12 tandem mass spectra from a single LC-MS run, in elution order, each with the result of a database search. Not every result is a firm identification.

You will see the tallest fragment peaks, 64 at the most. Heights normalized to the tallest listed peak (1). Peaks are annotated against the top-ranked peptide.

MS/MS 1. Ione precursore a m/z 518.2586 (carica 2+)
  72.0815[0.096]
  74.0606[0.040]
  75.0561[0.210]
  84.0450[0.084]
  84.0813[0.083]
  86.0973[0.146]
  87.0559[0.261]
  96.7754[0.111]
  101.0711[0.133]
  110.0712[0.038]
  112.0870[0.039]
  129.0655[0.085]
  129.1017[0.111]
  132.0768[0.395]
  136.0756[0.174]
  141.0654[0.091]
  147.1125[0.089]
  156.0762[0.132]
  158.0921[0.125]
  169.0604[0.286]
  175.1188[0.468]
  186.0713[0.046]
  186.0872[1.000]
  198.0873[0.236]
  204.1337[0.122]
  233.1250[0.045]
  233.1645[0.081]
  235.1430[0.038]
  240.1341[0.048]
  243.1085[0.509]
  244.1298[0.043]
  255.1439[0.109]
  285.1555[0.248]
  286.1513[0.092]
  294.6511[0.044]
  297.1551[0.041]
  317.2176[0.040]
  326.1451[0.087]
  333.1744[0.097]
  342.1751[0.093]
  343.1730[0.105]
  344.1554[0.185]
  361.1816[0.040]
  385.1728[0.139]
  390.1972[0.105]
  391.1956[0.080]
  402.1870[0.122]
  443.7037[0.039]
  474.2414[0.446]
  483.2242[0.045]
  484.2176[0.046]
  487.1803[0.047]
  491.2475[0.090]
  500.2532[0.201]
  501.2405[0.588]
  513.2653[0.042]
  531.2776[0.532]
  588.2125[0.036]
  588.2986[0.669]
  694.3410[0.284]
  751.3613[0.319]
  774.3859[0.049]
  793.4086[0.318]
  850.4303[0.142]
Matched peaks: y1 +K = 147.1125; y2 +E[Carbamidomethyl] = 333.1744; y3 +G = 390.1972; y4 +T = 491.2475; y5 +P = 588.2986; y5²⁺ = 294.6511; y6 +Y = 751.3613; y7 +V = 850.4303; b2 +GQ = 186.0872; b3 +V = 285.1555; y1-H2O = 129.1017; b2-NH3 = 169.0604; a2 = 158.0921; internal-QVY = 391.1956; imm V = 72.0815; imm T = 74.0606; imm Q-NH3 = 84.0450; imm K-NH3 = 84.0813; imm Q = 101.0711; imm Y = 136.0756
Matches: {"GQVYPTGE[Carbamidomethyl]K": "70%"}
Precursor neutral mass: 1034.503 Da

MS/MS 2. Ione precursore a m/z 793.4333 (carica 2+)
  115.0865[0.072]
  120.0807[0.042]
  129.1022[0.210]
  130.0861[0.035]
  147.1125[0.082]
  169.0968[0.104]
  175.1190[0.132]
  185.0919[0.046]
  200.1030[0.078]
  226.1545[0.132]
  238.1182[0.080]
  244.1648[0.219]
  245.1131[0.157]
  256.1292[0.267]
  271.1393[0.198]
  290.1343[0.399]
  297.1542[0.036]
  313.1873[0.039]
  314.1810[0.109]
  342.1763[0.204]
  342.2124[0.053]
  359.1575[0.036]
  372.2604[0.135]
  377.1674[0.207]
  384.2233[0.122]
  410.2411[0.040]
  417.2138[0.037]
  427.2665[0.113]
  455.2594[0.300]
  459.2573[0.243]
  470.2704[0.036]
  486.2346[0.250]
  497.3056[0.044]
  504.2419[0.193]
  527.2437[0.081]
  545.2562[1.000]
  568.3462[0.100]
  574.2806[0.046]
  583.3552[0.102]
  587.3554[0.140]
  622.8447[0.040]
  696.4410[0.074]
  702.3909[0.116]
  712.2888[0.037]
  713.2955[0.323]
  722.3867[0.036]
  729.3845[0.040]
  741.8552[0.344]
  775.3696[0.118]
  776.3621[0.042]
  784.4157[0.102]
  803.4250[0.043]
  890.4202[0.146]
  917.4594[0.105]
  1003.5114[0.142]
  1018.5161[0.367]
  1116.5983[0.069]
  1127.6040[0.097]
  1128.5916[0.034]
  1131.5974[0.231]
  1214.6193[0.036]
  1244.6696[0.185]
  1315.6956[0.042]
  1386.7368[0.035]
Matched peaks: y1 +K = 147.1125; y3 +PK = 372.2604; y5 +SQ = 587.3554; y7 +TN[Deamidated] = 803.4250; y8 +N = 917.4594; y9 +T = 1018.5161; y10 +I = 1131.5974; y11 +L = 1244.6696; y11²⁺ = 622.8447; y14²⁺ +AGA = 722.3867; b4 = 271.1393; b5 +A = 342.1763; b6 +L = 455.2594; b7 +I = 568.3462; y1-H2O = 129.1022; y1-NH3 = 130.0861; a2 = 115.0865; a5 = 314.1810; a6 = 427.2665; p-H2O²⁺ = 784.4157; internal-AAG = 200.1030; internal-AGAL = 313.1873
Matches: {"AAAGALITNTN[Deamidated]SQPKK": "90%"}
Calculated monoisotopic mass: 1584.8471 Da | Backbone bonds with an ion: 10 of 15 | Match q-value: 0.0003 | Precursor neutral mass: 1584.852 Da

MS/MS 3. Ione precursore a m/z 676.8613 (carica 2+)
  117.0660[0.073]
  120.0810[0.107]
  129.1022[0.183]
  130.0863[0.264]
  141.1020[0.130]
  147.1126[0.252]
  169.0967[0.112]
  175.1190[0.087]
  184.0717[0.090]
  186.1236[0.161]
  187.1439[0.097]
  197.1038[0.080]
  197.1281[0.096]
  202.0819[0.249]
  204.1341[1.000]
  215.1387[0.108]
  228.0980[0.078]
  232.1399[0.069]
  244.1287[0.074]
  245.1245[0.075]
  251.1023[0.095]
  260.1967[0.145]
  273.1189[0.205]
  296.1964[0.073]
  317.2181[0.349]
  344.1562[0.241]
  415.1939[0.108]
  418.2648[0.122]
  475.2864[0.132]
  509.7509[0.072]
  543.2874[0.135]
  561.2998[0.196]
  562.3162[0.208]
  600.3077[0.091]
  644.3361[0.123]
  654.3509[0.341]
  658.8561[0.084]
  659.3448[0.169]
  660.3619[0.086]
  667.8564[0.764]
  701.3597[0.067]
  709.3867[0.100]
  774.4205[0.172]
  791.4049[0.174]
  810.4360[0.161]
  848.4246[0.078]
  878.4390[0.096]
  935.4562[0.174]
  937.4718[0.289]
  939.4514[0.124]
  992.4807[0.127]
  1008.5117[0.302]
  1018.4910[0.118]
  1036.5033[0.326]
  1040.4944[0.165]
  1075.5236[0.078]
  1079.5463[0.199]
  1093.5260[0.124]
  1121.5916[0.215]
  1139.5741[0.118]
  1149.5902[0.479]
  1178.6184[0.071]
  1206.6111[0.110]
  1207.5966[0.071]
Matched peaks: nothing assigned
Matches: no peptide assigned
Precursor neutral mass: 1351.708 Da

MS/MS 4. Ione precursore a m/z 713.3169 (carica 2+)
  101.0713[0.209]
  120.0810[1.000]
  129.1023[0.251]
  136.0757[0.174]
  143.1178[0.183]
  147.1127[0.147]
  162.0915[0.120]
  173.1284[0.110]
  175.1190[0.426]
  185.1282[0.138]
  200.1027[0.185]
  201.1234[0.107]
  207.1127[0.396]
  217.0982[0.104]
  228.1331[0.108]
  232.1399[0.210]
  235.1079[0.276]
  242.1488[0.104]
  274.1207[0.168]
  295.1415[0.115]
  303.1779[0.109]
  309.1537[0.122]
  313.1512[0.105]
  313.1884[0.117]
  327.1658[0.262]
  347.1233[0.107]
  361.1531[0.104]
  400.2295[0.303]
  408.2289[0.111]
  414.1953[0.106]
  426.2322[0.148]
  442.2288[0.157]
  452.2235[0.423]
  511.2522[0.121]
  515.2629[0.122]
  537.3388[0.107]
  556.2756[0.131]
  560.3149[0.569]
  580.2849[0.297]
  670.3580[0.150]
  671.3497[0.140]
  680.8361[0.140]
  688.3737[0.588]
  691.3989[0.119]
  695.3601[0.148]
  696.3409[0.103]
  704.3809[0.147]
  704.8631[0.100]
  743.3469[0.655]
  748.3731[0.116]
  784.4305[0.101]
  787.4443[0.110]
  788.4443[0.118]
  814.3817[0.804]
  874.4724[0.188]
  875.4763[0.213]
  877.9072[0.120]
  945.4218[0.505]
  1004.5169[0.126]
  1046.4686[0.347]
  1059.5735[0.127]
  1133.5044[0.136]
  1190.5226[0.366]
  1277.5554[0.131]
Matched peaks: y1 +R = 175.1190; y2 +G = 232.1399; y4 +GY = 452.2235; y5 +Q = 580.2849; y6 +Y = 743.3469; y7 +A = 814.3817; y8 +M = 945.4218; y9 +T = 1046.4686; y10 +S = 1133.5044; y11 +G = 1190.5226; y12 +S = 1277.5554; b2 +FS = 235.1079; b2-H2O = 217.0982; b3-H2O = 274.1207; b4-H2O = 361.1531; a2 = 207.1127; imm Q = 101.0713; imm F = 120.0810; imm Y = 136.0757
Matches: {"FSGSTMAYQGYGR at M+1": "99%"}
Calculated monoisotopic mass: 1423.6190 Da | Backbone bonds with an ion: 11 of 12 | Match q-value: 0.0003 | Precursor neutral mass: 1424.619 Da (M+1 peak)

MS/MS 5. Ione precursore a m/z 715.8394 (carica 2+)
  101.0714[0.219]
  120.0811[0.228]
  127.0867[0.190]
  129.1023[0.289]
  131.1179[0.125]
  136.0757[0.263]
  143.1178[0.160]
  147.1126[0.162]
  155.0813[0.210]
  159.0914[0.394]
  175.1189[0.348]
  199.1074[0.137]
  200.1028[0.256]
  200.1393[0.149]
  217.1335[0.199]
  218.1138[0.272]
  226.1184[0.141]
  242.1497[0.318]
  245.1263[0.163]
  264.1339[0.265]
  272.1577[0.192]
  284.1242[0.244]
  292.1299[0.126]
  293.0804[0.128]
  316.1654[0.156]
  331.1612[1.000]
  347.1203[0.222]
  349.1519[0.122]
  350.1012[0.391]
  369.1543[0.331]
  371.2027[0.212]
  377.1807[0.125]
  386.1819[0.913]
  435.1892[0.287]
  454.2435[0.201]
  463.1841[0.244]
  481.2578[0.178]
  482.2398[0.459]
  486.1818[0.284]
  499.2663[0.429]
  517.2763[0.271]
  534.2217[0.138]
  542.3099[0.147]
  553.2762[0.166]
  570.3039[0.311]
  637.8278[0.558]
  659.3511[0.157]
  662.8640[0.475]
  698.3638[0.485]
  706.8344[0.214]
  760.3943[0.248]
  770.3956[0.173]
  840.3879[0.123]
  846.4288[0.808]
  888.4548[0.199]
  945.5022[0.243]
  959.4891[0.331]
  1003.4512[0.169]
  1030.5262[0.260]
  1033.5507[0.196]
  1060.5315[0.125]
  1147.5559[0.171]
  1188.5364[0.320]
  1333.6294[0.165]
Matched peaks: y1 +R = 175.1189; y8 = 846.4288; y9 +V = 945.5022; y10 +D = 1060.5315; y11 +S = 1147.5559; y13 +GE = 1333.6294; b2 +PG = 155.0813; b3 +E = 284.1242; b5 +SD = 486.1818; a2 = 127.0867; p-H2O²⁺ = 706.8344
Matches: {"PGESDVGSGLELDR": "90%"}
Calculated monoisotopic mass: 1429.6685 Da | Backbone bonds with an ion: 7 of 13 | Precursor neutral mass: 1429.664 Da

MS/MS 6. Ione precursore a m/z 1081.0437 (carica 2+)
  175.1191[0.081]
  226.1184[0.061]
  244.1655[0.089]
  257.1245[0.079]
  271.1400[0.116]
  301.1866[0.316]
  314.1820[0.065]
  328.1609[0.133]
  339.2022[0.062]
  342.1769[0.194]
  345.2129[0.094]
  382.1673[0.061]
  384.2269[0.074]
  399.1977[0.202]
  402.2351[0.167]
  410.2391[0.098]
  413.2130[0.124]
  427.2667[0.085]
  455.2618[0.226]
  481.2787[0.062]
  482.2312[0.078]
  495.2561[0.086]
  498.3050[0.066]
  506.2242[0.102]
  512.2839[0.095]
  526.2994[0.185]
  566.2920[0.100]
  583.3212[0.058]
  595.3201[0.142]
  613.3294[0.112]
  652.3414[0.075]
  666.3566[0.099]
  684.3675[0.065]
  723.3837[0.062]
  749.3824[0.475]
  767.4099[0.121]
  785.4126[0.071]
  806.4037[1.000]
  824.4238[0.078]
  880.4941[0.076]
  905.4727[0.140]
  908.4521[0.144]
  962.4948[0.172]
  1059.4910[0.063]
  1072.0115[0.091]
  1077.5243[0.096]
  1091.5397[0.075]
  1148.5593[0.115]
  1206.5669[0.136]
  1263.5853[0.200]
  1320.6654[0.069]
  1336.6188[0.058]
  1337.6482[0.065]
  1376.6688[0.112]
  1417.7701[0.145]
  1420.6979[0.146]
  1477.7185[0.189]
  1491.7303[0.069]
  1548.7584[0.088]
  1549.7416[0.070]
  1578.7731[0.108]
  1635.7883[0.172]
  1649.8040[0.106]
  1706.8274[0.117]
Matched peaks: y2 +PK[Carbamidomethyl] = 301.1866; y3 +T = 402.2351; y7 = 806.4037; y8 +V = 905.4727; y9 +G = 962.4948; y10 +D = 1077.5243; y11 +A = 1148.5593; y12 +D = 1263.5853; y13 +I = 1376.6688; y14 +T = 1477.7185; y15 +A = 1548.7584; y16 +S = 1635.7883; y17 +A = 1706.8274; b4 = 271.1400; b5 +A = 342.1769; b6 +L = 455.2618; b7 +A = 526.2994; b8 +S = 613.3294; b9 +A = 684.3675; b10 +T = 785.4126; y3-H2O = 384.2269; b8-H2O = 595.3201; b9-H2O = 666.3566; b10-H2O = 767.4099; b11-H2O = 880.4941; b19-H2O = 1578.7731; a5 = 314.1820; a6 = 427.2667; a7 = 498.3050; internal-PSGYT = 506.2242
Matches: {"GAAAALASATIDADGVPSGYTPK[Carbamidomethyl]": "30%", "GAAAALASATIDAD[Carbamidomethyl]GVPSGYTPK": "15%"}
Precursor neutral mass: 2160.073 Da

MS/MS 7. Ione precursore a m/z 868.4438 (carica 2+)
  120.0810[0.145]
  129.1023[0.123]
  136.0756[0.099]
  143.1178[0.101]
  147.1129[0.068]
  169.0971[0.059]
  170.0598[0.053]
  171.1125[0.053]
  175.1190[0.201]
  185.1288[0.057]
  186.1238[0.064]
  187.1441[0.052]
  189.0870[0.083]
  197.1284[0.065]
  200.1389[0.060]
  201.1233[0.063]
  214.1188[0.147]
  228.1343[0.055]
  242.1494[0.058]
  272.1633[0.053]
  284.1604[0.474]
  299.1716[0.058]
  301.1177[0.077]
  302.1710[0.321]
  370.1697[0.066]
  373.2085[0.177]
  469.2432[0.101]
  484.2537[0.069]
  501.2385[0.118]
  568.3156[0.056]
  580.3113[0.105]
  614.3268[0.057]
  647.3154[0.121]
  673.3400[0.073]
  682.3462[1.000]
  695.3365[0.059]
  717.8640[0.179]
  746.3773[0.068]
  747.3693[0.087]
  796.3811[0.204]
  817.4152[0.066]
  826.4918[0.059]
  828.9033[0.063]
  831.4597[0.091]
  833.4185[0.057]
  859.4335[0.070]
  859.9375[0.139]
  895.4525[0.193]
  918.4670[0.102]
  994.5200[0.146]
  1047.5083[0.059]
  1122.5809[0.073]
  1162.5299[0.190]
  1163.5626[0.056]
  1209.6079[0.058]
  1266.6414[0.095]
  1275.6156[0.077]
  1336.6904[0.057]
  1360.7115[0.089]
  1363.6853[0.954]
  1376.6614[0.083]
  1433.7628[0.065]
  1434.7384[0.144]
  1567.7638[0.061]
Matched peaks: y1 +K = 147.1129; y6 = 796.3811; y7 +V = 895.4525; y8 +V = 994.5200; y9 +Q = 1122.5809; y10 +S = 1209.6079; y11 +G = 1266.6414; y12 +P = 1363.6853; y12²⁺ = 682.3462; y13²⁺ +A = 717.8640; b2 +TS = 189.0870; b3 +L = 302.1710; b4 +A = 373.2085; y1-H2O = 129.1023; y12-H2O²⁺ = 673.3400; b3-H2O = 284.1604; p-H2O²⁺ = 859.4335; p-NH3²⁺ = 859.9375; internal-AP = 169.0971; internal-LA = 185.1288; internal-QV-CO = 200.1389; internal-SL = 201.1233; internal-QV = 228.1343; internal-PGSQ = 370.1697; internal-PGSQV = 469.2432; imm Y = 136.0756
Matches: {"TSLAPGSQVVSD[Carbamidomethyl]YLNK": "70%"}
Precursor neutral mass: 1734.873 Da

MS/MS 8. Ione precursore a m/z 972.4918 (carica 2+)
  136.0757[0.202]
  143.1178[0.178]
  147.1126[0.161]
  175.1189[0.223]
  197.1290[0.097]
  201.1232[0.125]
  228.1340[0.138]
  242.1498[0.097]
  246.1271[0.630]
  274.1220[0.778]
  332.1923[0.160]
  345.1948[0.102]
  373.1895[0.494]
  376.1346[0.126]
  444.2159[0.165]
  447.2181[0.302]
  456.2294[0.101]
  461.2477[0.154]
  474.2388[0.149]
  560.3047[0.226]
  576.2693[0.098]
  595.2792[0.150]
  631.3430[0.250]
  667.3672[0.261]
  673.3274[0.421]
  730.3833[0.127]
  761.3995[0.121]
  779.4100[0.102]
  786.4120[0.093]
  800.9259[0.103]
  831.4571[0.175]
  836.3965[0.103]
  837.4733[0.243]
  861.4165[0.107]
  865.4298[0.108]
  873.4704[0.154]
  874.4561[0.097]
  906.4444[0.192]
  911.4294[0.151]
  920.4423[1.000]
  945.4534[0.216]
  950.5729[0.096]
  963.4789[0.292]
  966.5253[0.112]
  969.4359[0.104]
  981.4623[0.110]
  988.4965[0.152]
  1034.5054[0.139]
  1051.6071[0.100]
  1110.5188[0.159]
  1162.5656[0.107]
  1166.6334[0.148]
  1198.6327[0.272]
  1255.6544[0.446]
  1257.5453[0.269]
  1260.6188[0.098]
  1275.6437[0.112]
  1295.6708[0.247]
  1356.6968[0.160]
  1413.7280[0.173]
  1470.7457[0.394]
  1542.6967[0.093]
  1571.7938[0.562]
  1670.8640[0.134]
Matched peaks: y1 +R = 175.1189; y5 = 667.3672; y7 +AV = 837.4733; y9 +TI = 1051.6071; y10 +D = 1166.6334; y11 +E = 1295.6708; y13²⁺ +YV = 779.4100; y15²⁺ +GD = 865.4298; b2-H2O = 197.1290; imm Y = 136.0757
Matches: {"LTGDYVEDTIAVAH[Carbamidomethyl]NLR": "70%"}
Precursor neutral mass: 1942.969 Da

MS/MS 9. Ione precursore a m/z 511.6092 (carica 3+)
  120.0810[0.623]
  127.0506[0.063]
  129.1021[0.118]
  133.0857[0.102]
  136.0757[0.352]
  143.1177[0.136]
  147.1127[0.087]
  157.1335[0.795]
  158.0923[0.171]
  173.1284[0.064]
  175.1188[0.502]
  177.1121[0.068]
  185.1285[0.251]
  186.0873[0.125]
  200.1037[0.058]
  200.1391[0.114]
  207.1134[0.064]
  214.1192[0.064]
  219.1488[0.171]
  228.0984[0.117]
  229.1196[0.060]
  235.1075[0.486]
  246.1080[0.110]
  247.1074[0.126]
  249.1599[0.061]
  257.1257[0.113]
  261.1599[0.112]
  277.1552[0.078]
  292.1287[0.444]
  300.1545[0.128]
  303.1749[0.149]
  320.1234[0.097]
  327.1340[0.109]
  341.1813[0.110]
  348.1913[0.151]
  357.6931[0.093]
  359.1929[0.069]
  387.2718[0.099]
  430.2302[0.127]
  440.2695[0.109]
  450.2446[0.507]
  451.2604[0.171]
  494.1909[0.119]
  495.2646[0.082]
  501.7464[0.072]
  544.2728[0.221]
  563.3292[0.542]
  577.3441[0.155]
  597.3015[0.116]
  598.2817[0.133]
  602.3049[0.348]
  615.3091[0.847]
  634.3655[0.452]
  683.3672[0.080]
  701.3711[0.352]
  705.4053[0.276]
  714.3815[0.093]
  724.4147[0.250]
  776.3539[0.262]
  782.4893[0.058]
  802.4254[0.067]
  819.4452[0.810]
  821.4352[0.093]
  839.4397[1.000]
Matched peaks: y1 +R = 175.1188; y2 +Q = 303.1749; y3 +F = 450.2446; y4 +L = 563.3292; y5 +A = 634.3655; y6 +A = 705.4053; y7 +N = 819.4452; b2 +[Carbamidomethyl]-ST = 246.1080; b3 +L = 359.1929; b4 +A = 430.2302; b5 +N = 544.2728; b6 +A = 615.3091; b7 +V = 714.3815; y1-NH3 = 158.0923; y7-NH3 = 802.4254; b2-H2O = 228.0984; b3-H2O = 341.1813; b6-H2O = 597.3015; b6-NH3 = 598.2817; internal-LA-CO = 157.1335; internal-LA = 185.1285; internal-AN = 186.0873; internal-VN = 214.1192; internal-ANA = 257.1257; internal-LF = 261.1599; imm F = 120.0810
Matches: {"[Carbamidomethyl]-STLANAVNAALFQR": "65%"}
Precursor neutral mass: 1531.806 Da

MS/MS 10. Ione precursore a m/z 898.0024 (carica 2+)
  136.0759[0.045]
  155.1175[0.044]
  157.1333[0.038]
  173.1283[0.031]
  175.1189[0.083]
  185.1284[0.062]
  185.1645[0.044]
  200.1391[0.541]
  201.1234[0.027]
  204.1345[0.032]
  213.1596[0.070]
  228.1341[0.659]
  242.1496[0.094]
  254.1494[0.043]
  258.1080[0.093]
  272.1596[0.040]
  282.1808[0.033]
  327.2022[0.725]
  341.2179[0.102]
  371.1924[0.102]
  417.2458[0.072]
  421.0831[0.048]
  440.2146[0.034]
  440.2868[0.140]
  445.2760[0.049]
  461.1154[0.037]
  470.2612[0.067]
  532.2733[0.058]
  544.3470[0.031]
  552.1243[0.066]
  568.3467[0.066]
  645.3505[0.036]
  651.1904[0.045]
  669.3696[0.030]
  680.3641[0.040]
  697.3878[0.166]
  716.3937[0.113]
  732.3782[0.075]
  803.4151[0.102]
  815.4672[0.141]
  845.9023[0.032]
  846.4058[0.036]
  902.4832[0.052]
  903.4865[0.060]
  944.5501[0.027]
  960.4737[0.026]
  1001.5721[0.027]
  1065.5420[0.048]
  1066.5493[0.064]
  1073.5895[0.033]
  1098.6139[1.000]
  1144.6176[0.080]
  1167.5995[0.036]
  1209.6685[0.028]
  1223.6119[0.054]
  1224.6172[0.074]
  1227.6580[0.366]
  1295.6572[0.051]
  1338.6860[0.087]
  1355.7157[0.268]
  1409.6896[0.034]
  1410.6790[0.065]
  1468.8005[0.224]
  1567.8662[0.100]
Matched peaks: y1 +R = 175.1189; y3 +LE = 417.2458; y4 +D = 532.2733; y5 +L = 645.3505; y6 +A = 716.3937; y7 +V = 815.4672; y10 +PSV = 1098.6139; y11 +E = 1227.6580; y12 +Q = 1355.7157; y13 +L = 1468.8005; y14 +V = 1567.8662; b2 +[Carbamidomethyl]-GI = 228.1341; b3 +V = 327.2022; b4 +L = 440.2868; b5 +Q = 568.3467; b6 +E = 697.3878; y12-NH3 = 1338.6860; b6-NH3 = 680.3641; a2 = 200.1391; internal-AL-CO = 157.1333; internal-AL = 185.1284; internal-IV-CO = 185.1645; internal-IV = 213.1596; internal-LQ = 242.1496; internal-QE = 258.1080; internal-VLQ = 341.2179; internal-LQE = 371.1924; internal-VLQE = 470.2612
Matches: {"[Carbamidomethyl]-GIVLQEPSVVALDLER": "75%"}
Precursor neutral mass: 1793.990 Da

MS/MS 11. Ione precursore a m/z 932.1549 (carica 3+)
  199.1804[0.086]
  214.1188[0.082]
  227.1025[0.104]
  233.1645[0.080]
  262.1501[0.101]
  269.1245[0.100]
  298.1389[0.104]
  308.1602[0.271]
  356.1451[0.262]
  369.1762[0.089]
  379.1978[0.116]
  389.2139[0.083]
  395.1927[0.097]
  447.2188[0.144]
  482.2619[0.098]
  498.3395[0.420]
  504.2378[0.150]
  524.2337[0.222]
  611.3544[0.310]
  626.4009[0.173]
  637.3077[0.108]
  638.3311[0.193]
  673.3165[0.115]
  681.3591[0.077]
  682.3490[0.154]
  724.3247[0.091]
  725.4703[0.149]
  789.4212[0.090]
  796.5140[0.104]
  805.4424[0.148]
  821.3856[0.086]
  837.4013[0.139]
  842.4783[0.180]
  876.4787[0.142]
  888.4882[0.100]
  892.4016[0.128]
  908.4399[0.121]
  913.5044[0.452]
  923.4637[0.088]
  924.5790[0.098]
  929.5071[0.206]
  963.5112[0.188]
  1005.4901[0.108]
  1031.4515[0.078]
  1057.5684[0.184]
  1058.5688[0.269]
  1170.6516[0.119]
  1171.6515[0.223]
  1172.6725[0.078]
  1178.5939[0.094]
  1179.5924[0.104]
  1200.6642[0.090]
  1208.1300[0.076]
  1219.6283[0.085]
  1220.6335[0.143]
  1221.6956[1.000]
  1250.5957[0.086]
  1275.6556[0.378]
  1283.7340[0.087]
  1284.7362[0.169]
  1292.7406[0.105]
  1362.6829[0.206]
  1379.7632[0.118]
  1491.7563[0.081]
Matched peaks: y2 +SR = 262.1501; y7 = 805.4424; y8 +A = 876.4787; y9 +S = 963.5112; y9²⁺ = 482.2619; y11 +SQ = 1178.5939; y12 +P = 1275.6556; y12²⁺ = 638.3311; y13 +S = 1362.6829; y20²⁺ = 1058.5688; b7 = 789.4212; b8 +V = 888.4882; b11 +VNV = 1200.6642; a2 = 233.1645; a11 = 1172.6725; y11 iso1 = 1179.5924
Matches: {"LFTAENLVVNVTQSPSQSASTELLSR at M+3": "85%"}
Calculated monoisotopic mass: 2790.4400 Da | Backbone bonds with an ion: 11 of 25 | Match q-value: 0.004 | Precursor neutral mass: 2793.443 Da (M+3 peak)

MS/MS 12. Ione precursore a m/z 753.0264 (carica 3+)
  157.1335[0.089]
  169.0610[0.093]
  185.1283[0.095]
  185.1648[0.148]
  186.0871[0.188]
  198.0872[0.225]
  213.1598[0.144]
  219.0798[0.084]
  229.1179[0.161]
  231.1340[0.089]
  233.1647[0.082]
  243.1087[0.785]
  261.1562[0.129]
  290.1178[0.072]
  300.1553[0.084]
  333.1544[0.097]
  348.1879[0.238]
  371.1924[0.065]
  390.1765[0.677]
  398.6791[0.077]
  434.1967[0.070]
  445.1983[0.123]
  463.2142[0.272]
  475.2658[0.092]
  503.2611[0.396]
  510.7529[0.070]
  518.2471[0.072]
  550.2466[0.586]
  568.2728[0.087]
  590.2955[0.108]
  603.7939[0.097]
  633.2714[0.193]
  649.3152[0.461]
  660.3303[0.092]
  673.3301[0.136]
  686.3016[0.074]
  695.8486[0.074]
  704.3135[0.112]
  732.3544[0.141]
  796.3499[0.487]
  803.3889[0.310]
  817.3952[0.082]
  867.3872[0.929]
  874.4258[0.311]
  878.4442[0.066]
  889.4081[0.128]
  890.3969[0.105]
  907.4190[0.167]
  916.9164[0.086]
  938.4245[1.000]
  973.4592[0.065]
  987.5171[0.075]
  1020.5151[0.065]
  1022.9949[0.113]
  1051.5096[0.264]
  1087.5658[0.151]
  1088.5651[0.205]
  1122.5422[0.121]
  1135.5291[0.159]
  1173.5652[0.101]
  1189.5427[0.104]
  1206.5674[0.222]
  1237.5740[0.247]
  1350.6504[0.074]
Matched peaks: y2 +NK = 261.1562; y3 +S = 348.1879; y4 +D = 463.2142; y5 +S = 550.2466; y6 +V = 649.3152; y7 +M[Oxidation] = 796.3499; y7²⁺ = 398.6791; y8 +A = 867.3872; y8²⁺ = 434.1967; y9 +A = 938.4245; y10 +L = 1051.5096; y11 +A = 1122.5422; y12 +D = 1237.5740; y13 +I = 1350.6504; b2 +[Carbamidomethyl]-GQ = 243.1087; b3 +F = 390.1765; b4 +I = 503.2611; b5 +S = 590.2955; b8 +TSE = 907.4190; b10 +ID = 1135.5291; b11 +A = 1206.5674; y7-CH4SO = 732.3544; y8-CH4SO = 803.3889; y9-CH4SO = 874.4258; y10-CH4SO = 987.5171; b6-H2O = 673.3301; b8-H2O = 889.4081; b8-NH3 = 890.3969; b11-NH3 = 1189.5427; a4 = 475.2658; internal-AL-CO = 157.1335; internal-AL = 185.1283; internal-AM[Oxidation] = 219.0798; internal-ID = 229.1179; internal-AAM[Oxidation] = 290.1178; internal-IDA = 300.1553; internal-DALA = 371.1924
Matches: {"[Carbamidomethyl]-GQFISTSEIDALAAM[Oxidation]VSDSNK": "50%"}
Precursor neutral mass: 2256.057 Da

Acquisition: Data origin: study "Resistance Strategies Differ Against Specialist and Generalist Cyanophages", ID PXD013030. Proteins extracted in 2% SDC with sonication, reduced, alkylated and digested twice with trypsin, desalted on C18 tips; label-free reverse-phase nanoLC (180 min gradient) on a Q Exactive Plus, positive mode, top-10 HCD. Recorded for this sample: organism: Synechococcus; treatment: cyanophage infection. For digestion, trypsin was used. Method used for fragmentation: HCD.